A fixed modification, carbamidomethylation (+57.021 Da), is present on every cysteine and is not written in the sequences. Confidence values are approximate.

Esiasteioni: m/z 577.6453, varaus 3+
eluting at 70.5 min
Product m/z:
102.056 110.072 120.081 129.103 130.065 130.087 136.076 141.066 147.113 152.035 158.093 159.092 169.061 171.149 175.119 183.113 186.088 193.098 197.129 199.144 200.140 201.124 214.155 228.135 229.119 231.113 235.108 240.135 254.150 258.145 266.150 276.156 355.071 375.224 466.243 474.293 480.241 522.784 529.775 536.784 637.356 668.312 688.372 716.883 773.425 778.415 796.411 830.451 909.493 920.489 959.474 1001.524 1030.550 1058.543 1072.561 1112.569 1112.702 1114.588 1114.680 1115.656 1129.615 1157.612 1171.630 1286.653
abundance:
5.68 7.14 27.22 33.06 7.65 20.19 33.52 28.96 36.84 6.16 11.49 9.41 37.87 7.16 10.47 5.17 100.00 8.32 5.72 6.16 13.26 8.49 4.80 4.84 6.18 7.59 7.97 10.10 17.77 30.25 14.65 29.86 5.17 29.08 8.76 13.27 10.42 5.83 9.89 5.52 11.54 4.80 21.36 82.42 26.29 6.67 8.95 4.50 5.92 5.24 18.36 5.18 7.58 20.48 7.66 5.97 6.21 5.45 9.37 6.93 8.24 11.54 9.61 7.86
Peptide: ANIGGLREPWYVVEK, secure, 99%
Theoretical neutral mass: 1729.9152 Da | Precursor mass error: -0.6 ppm | Protein: Mitochondrial tRNA-specific 2-thiouridylase 1 (TRMU, O75648) | Residues the ladder does not order: G5-E8, P9-W10
Labelled peaks:
102.056,immonium E
129.103,y1-H2O
130.087,y1-NH3
136.076,immonium Y
147.113,y1
158.093,a2
159.092,immonium W
169.061,b2-NH3
171.149,internal VV-CO
186.088,b2
199.144,internal VV
200.140,internal NI-CO
201.124,internal VE-CO
228.135,internal NI
229.119,internal VE
258.145,y2-H2O
276.156,y2
375.224,y3
474.293,y4
637.356,y5
688.372,y11++
716.883,y12++
773.425,y13++
830.451,y14++
920.489,y7

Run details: Sample from Homo sapiens. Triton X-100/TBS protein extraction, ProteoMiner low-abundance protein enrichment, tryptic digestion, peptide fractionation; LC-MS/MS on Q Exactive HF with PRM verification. Sample details: material: bladder tissue; method: LC-MS/MS, Q Exactive HF. The digest was prepared with trypsin. Precursor fragmentation: HCD.